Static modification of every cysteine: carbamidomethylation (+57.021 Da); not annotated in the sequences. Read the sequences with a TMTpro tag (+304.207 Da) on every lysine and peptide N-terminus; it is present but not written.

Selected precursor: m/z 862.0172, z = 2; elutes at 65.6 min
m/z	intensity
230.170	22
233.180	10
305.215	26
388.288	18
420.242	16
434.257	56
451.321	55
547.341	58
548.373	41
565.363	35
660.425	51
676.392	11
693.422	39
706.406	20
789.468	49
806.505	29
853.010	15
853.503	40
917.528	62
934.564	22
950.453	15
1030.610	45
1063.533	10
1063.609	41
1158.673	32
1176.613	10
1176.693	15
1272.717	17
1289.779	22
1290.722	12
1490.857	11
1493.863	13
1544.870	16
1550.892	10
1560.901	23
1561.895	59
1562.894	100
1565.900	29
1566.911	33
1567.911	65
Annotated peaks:
- 305.215: cleaved tag
- 434.257: b1+
- 451.321: y1+
- 547.341: b2+
- 565.363: y2+
- 660.425: b3+
- 676.392: y3-NH3+
- 693.422: y3+
- 789.468: b4+
- 806.505: y4+
- 853.010: parent-H2O++
- 853.503: parent-NH3++
- 917.528: b5+
- 934.564: y5+
- 1030.610: b6+
- 1063.609: y6+
- 1158.673: b7+
- 1176.693: y7+
- 1272.717: b8+
- 1289.779: y8+
Call: ELIEQLQNK
Assignment confidence: 0.95
Modified residues: only the fixed ones; Chemical formula: C64[13C]14H133N15[15N]4O23; Calculated monoisotopic mass: 1722.0173 Da; Precursor mass error: +1.5 ppm; Neutral mass: 1722.020 Da; Order not shown by the fragments: none

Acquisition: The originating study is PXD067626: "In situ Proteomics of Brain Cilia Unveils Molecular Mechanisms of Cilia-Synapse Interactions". Species sampled: Mus musculus. Conditions of this sample: extract: streptavidin-enriched biotinylated proteins; fraction: fraction 7. Proteolysis was carried out with trypsin. Fragment ions were generated by HCD.